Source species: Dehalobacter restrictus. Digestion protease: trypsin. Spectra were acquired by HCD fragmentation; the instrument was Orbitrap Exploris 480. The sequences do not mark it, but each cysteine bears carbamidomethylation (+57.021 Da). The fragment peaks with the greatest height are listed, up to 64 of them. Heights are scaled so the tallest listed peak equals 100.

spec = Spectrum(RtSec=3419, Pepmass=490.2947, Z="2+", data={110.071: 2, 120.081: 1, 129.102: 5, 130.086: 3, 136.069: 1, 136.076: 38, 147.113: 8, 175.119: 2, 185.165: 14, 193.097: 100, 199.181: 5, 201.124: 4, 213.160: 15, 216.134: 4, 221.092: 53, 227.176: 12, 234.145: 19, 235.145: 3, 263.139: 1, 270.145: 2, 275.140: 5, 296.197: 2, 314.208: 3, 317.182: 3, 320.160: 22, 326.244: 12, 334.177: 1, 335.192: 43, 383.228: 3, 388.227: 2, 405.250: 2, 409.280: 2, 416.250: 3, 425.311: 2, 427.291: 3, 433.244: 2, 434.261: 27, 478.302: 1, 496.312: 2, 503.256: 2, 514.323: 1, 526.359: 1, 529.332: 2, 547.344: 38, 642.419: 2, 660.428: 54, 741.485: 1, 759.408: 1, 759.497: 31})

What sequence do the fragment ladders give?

Precursor m/z 490.2947, charge 2+, neutral mass 978.575 Da.

y series | from C-terminus | start H2O + H+ (19.018):
y1 147.113: +128.095 = K
y2 234.145: +87.032 = S
y3 335.192: +101.047 = T
y4 434.261: +99.069 = V
y5 547.344: +113.083 = L/I
y6 660.428: +113.084 = L/I
y7 759.497: +99.069 = V
Subtracting the last y ion from MH+: 220.09 = maybe G + Y; order not shown

b ladder (N-terminus first), start = proton (1.007):
b2 221.092: +220.085 = maybe G + Y; order not shown
b3 320.160: +99.068 = V
b4 433.244: +113.084 = L/I

These singly charged ions give only part of the sequence: (220.085 Da)VLLVTSK. L = Leu or Ile.

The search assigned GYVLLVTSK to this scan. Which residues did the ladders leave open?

The gap of 220.085 is GY, calculated 220.085.
Whole peptide: calculated 978.575 Da, measured 978.575.

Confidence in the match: near certain
Interpreted peaks: 193.097 -> a2; 660.428 -> y6; 221.092 -> b2; 335.192 -> y3; 136.076 -> Y immonium; 547.344 -> y5; 759.497 -> y7; 434.261 -> y4; 320.160 -> b3; 234.145 -> y2; 213.160 -> int VL; 185.165 -> int VL-CO; 326.244 -> int VLL; 227.176 -> int LL; 147.113 -> y1; 129.102 -> y1-H2O; 199.181 -> int LL-CO; 201.124 -> int VT; 216.134 -> y2-H2O; 235.145 -> int YV-CO; 427.291 -> int LLVT; 317.182 -> y3-H2O; 416.250 -> y4-H2O; 314.208 -> int LVT; 130.086 -> y1-NH3; 642.419 -> y6-H2O; 529.332 -> y5-H2O; 425.311 -> int VLLV; 296.197 -> int LVT-H2O; 433.244 -> b4; 405.250 -> a4; 741.485 -> y7-H2O; 263.139 -> int YV